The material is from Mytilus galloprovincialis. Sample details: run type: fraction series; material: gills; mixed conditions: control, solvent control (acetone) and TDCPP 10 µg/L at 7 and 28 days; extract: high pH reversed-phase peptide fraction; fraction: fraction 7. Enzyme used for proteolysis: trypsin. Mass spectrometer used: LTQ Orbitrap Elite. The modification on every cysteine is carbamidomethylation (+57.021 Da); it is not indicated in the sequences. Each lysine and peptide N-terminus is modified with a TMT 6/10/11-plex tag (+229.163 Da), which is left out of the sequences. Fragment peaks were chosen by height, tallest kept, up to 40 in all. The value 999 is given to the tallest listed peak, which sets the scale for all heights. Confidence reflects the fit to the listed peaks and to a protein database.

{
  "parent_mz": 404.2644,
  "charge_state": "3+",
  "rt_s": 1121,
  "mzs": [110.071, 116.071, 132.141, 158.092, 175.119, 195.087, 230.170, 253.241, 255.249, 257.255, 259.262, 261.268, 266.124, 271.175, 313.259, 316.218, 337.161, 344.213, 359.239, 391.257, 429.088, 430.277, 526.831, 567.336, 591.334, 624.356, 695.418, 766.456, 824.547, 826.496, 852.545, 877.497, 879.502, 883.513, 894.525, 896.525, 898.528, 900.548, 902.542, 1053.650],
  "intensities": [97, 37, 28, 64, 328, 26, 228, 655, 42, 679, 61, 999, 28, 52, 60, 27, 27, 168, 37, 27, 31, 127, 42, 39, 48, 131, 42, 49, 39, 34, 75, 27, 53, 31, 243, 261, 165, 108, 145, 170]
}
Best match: KGHAAIR (99%)
Chemical formula: C48[13C]8H97N15[15N]2O12
Precursor mass error: +0.2 ppm
Bond coverage: 5 of 6
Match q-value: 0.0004
Source protein: Large ribosomal subunit protein uL18 (MGAL_10B016514, A0A8B6GGN9)
Species: Mytilus galloprovincialis
Ions assigned: {"110.07": "imm(H)", "158.09": "y1-NH3+", "175.12": "y1+", "230.17": "tag ion", "271.18": "y2-NH3+", "359.24": "y3+", "391.26": "b3++", "430.28": "y4+", "567.34": "y5+", "624.36": "y6+", "824.55": "a4+", "852.55": "b4+"}